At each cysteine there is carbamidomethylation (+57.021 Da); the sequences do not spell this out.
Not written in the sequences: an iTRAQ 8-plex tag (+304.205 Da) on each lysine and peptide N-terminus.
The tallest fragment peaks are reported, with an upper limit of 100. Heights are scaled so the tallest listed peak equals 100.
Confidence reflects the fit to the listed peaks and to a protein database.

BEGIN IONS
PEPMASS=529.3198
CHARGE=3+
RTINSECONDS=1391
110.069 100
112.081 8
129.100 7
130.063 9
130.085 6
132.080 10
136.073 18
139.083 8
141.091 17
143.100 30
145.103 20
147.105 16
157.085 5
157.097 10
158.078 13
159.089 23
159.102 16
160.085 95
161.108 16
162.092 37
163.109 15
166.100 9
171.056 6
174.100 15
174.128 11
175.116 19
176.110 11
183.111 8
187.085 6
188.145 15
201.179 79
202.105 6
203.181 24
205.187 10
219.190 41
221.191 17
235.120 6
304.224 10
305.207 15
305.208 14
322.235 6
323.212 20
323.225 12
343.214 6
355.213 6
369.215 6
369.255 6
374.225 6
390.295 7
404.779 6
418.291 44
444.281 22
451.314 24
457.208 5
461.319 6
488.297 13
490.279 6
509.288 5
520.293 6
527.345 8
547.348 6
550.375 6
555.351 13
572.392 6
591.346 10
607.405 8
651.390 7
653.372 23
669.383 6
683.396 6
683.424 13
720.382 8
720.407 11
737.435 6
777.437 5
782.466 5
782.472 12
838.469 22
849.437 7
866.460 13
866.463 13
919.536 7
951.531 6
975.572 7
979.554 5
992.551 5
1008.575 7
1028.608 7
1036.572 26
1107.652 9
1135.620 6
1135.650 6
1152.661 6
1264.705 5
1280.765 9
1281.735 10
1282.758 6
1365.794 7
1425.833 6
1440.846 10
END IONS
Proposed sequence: RFEELGVK
P(correct): 90%
Mods: only the fixed ones
Theoretical neutral mass: 1584.9449 Da
Precursor mass error: -4.6 ppm
Cleavages seen: 6 of 7
Species: Mus musculus
Observed mass: 1584.938 Da
Stretches of unproven order: F2-E3
Peak labels:
1036.572	b6
451.314	y1
838.469	a4
866.463	b4
720.407	b3-NH3
591.346	b2-NH3
1107.652	y7-H2O
607.405	y3
1008.575	a6
849.437	b4-NH3
461.319	b1
369.215	b3(2+)
490.279	b5(2+)
737.435	b3
1135.650	b7
979.554	b5

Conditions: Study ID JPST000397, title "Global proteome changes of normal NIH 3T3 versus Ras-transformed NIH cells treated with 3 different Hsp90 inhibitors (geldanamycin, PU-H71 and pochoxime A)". Source organism: Mus musculus. Experimental condition: material: cultured fibroblast cells; time: 24 h treatment; medium: DMEM with 10% fetal bovine serum; mixed in run: normal NIH-3T3 and Ras-transformed NIH-3T3 cells treated with vehicle (DMSO), geldanamycin, PU-H71 or pochoxime A. Protein cleavage by trypsin. The data come from TripleTOF 5600.